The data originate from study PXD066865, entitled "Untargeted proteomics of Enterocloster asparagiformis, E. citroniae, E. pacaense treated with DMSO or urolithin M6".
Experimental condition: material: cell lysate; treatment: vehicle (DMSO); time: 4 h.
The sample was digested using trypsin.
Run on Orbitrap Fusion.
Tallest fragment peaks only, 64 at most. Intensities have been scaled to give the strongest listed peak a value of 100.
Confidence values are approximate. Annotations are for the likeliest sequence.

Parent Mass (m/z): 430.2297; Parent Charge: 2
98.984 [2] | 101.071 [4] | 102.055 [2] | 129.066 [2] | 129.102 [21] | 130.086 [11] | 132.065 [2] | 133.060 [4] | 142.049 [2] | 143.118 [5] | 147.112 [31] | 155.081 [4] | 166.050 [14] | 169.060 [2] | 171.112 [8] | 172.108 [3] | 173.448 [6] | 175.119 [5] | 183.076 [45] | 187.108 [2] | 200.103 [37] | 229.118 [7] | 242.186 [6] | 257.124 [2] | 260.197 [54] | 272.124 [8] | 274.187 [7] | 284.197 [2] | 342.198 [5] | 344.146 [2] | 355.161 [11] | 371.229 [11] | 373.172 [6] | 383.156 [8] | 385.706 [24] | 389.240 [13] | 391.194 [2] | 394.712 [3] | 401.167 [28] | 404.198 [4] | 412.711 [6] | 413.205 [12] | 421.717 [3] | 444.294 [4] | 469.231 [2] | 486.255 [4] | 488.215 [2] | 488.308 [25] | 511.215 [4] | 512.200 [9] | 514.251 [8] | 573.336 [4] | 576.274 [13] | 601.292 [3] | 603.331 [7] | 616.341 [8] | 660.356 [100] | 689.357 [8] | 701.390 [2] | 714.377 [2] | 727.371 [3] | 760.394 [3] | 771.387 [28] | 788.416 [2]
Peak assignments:
147.112  y1 +K
260.197  y2 +I
389.240  y3 +E
488.308  y4 +V
603.331  y5 +D
660.356  y6 +G
788.416  y7 +Q
394.712  y7++
200.103  b2 +AQ
257.124  b3 +G
129.102  y1-H2O
130.086  y1-NH3
242.186  y2-H2O
371.229  y3-H2O
771.387  y7-NH3
385.706  y7-H2O++
183.076  b2-NH3
172.108  a2
421.717  parent-NH3++
229.118  int(VE)
272.124  int(GDV)
344.146  int(DVE)
401.167  int(GDVE)
101.071  imm. Q
102.055  imm. E
Proposed peptide: AQGDVEIK (confident)
Modified residues: none | Calculated mass: 858.4447 Da | Cleavages seen: 7 of 7 | Protein match: Orotate phosphoribosyltransferase (pyrE, A0AA41K4Q0) | Position in protein: 145-152 | Neutral mass: 858.445 Da